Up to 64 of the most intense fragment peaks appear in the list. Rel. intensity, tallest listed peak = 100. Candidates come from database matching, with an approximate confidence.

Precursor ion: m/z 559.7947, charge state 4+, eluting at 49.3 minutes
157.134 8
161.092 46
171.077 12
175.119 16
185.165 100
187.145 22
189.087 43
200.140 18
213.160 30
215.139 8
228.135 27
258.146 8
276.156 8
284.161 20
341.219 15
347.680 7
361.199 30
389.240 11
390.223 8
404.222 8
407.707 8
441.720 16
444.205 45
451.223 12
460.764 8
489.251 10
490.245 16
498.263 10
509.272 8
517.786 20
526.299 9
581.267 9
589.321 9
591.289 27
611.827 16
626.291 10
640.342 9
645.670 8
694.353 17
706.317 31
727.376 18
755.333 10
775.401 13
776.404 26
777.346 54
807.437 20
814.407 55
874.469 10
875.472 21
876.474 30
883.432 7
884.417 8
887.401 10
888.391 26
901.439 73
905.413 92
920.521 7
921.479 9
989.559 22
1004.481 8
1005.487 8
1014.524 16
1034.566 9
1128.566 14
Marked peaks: 276.156 is y2 | 389.240 is y3 | 526.299 is y4 | 640.342 is y5 | 727.376 is y6 | 814.407 is y7 | 407.707 is y7++ | 901.439 is y8 | 451.223 is y8++ | 1014.524 is y9 | 1128.566 is y10 | 645.670 is y17+++ | 189.087 is b2 | 441.720 is b8++ | 498.263 is b9++ | 611.827 is b11++ | 258.146 is y2-H2O | 509.272 is y4-NH3 | 883.432 is y8-H2O | 884.417 is y8-NH3 | 171.077 is b2-H2O | 284.161 is b3-H2O | 161.092 is a2
Top hit: STLADKHELLNLSSSNHLEK - very high
Modified residues: none; Monoisotopic mass: 2235.1495 Da; Precursor mass error: +0.1 ppm; Intensity explained: 33%; Bonds covered: 13 of 19; Protein: Eukaryotic translation initiation factor 3 subunit H-A (eif3ha, Q6AXJ2); Measured neutral mass: 2235.150 Da; Residues whose order the peaks leave open: S1-T2, A4-E8, E19-K20
Likely co-fragmented peptide: LVQADTEWR/2 at m/z 559.29, with 175.119 is y1 | 213.160 is b2 | 341.219 is b3 | 361.199 is y2 | 490.245 is y3 | 591.289 is y4 | 706.317 is y5 | 905.413 is y7 | 1004.481 is y8

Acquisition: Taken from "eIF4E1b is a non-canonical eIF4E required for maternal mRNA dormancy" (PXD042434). Material from Danio rerio was analysed. Protein cleavage by trypsin. The experiment used HCD for fragmentation.